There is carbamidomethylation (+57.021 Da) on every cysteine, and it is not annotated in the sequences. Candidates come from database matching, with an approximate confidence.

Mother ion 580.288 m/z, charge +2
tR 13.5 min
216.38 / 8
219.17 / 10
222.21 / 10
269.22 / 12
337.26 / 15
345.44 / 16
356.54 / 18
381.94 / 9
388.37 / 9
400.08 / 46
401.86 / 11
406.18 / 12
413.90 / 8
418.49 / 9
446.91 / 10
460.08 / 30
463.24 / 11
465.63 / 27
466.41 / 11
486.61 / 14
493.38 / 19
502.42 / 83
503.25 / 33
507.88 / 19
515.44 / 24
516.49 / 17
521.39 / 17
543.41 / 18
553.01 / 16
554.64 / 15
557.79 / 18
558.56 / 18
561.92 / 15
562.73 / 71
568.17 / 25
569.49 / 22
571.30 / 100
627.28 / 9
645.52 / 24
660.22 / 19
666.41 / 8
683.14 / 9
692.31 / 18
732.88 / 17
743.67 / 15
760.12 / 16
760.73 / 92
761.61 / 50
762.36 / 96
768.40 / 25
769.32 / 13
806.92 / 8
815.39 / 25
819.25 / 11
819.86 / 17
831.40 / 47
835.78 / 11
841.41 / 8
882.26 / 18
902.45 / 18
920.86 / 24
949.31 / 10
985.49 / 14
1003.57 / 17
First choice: GVTAADANDGIR
Chance of being right: 0.99
Other possibilities: none
Bond coverage: 8 of 11; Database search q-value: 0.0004; Protein match: 2,3-bisphosphoglycerate-independent phosphoglycerate mutase (gpmI, A0A136WDF8); Organism: Anaerotignum neopropionicum; Order taken from the database: G1-V2, A7-N8, G10-I11
Peak assignments:
y3: 345.44
b5: 400.08
y4: 460.08
y10^2+: 502.42
b6: 515.44
precursor-H2O^2+: 571.30
y6: 645.52
y7: 760.73
y7 isotope: 761.61
b9: 815.39
y8: 831.40
y9: 902.45
b11: 985.49
y10: 1003.57

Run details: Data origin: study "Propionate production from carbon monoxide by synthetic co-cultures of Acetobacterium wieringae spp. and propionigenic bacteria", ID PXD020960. Species listed for the study: Acetobacterium wieringae and Anaerotignum neopropionicum DSM 3847. Cell pellets lysed in SDS buffer with sonication; 60 µg protein run shortly on SDS-PAGE, lane cut into four slices, reduced, alkylated, in-gel trypsin digested, C18 cleanup; nanoLC C18 reversed phase, LTQ-Orbitrap XL positive mode, data-dependent CID MS/MS, label-free quantitation. Recorded for this sample: strain: Acetobacterium wieringae strain JM + Anaerotignum neopropionicum DSM 3847; material: cell pellet; treatment: carbon monoxide with 20 mM acetate; medium: basal medium with 1 mM formate, 0.1 g/L yeast extract, 20 mM acetate, CO/N2/CO2 (50:30:20) headspace; time: day 4; extract: SDS lysate, in-gel trypsin digest; fraction: gel slice 2. Protein digestion was performed with trypsin. Peptide fragmentation: CID. MS2 resolution: low (0.5 m/z tolerance).